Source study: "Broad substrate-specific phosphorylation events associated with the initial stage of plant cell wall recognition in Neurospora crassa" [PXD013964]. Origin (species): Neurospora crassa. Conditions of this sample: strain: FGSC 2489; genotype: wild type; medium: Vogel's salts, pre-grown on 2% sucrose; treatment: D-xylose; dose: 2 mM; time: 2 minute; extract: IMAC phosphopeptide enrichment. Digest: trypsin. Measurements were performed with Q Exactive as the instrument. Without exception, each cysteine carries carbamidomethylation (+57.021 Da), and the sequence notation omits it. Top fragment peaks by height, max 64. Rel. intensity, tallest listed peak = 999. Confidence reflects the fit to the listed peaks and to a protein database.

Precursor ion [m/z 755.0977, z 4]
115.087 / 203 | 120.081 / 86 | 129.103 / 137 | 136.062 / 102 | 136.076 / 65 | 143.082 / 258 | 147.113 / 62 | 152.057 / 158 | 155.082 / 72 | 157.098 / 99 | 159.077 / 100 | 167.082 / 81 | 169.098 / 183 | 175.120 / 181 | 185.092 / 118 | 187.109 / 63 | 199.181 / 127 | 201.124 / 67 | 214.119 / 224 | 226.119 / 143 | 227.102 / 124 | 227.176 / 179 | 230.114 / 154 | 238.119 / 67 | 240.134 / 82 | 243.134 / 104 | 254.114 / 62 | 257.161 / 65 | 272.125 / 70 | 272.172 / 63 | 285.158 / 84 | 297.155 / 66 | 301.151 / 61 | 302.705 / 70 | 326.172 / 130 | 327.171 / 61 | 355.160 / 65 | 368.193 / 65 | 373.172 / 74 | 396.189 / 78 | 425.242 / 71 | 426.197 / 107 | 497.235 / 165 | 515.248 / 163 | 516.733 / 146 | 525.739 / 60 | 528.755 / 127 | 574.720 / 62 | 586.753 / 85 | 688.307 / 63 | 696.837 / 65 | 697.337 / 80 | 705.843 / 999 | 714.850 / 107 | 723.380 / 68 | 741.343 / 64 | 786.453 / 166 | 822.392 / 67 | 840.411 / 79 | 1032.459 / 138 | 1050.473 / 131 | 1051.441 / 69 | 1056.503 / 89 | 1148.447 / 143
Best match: AAAATEPEVVSTGVDAVSAAAPSSSSSS[Phospho]SSQK via the M+1 peak [0.15]; or AAAATEPEVVSTGVDAVSAAAPSSSSS[Phospho]SSSQK via the M+1 peak [0.15]; or AAAATEPEVVSTGVDAVSAAAPSSSSSSS[Phospho]SQK via the M+1 peak [0.15]; or AAAATEPEVVSTGVDAVSAAAPSSSSSSSS[Phospho]QK via the M+1 peak [0.10]; or something unlisted [0.45]
Observed mass: 3016.362 Da (M+1 peak)
Peak assignments (best match): 115.087 (a2); 129.103 (y1-H2O); 143.082 (b2); 147.113 (y1); 214.119 (b3); 230.114 (internal SAA); 240.134 (internal AAP); 257.161 (y2-H2O); 272.125 (internal GVD); 285.158 (b4); 301.151 (internal SAAA); 326.172 (internal PEV); 368.193 (b5-H2O); 373.172 (internal AATE); 425.242 (internal PEVV); 497.235 (b6-H2O); 515.248 (b6); 525.739 (y11-H3PO4 2+); 741.343 (b8); 822.392 (b9-H2O); 840.411 (b9); 1050.473 (y11-H3PO4); 1148.447 (y11)